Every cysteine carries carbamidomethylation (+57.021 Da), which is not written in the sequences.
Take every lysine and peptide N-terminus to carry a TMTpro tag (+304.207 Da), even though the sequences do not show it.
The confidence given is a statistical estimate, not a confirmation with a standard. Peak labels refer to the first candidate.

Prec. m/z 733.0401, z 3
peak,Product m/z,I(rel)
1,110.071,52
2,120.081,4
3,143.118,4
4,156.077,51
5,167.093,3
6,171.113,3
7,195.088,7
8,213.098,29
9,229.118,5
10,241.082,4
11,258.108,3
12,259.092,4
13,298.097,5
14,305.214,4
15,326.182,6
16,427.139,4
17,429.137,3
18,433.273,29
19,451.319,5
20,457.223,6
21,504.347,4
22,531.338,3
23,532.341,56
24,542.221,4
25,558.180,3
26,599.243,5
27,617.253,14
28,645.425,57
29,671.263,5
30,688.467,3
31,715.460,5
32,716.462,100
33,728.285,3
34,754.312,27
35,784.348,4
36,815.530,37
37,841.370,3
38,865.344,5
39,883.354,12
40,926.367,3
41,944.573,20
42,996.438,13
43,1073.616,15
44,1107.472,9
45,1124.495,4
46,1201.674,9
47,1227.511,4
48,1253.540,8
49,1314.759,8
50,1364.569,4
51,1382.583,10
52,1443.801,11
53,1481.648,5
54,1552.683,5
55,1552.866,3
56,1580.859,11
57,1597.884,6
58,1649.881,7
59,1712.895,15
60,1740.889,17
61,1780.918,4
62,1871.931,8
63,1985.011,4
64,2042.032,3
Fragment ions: y1 +H at 156.077, y2 +G at 213.098, y3 +L at 326.182, y4 +M at 457.223, y4²⁺ at 229.118, y5 +C at 617.253, y6 +H at 754.312, y7 +E at 883.354, y8 +L at 996.438, y9 +Q at 1124.495, y10 +E at 1253.540, y11 +E at 1382.583, y12 +V at 1481.648, y13 +A at 1552.683, b1 +Q at 433.273, b2 +V at 532.341, b3 +L at 645.425, b4 +A at 716.462, b5 +V at 815.530, b6 +E at 944.573, b7 +E at 1073.616, b8 +Q at 1201.674, b9 +L at 1314.759, b10 +E at 1443.801, b11 +H at 1580.859, b12 +C at 1740.889, b13 +M at 1871.931, b14 +L at 1985.011, b15 +G at 2042.032, y2-H2O at 195.088, y7-H2O at 865.344, y9-NH3 at 1107.472, y11-H2O at 1364.569, a2 at 504.347, a4 at 688.467, a11 at 1552.866, a12 at 1712.895, internal AV-CO at 143.118, internal AV at 171.113, internal EE-H2O at 241.082, internal EQ at 258.108, internal EE at 259.092, internal HC at 298.097, internal EHC at 427.139, internal HCM at 429.137, internal HCML at 542.221, internal EHCM at 558.180, H immonium at 110.071, whole tag at 305.214
Peptide: QVLAVEEQLEHCMLGH
Estimated confidence: 99%
Mods: only the fixed ones
Molecular formula: C88[13C]7H154N24[15N]2O29S2
Cleavages seen: 15 of 15
Protein's organism: Rattus norvegicus

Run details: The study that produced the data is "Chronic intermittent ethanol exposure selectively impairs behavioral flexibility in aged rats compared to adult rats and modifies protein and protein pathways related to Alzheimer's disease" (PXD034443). Sample source (organism): Rattus norvegicus. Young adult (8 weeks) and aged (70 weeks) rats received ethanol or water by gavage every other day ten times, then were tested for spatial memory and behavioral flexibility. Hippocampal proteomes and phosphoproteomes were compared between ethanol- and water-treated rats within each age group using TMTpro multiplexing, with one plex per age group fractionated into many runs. Conditions of this sample: material: hippocampus; time: aged (70 weeks old at start); tmt mix: ethanol gavage and water gavage rats; fraction: 17. Proteins were cut into peptides with trypsin. What were the spectra measured on? Q Exactive HF.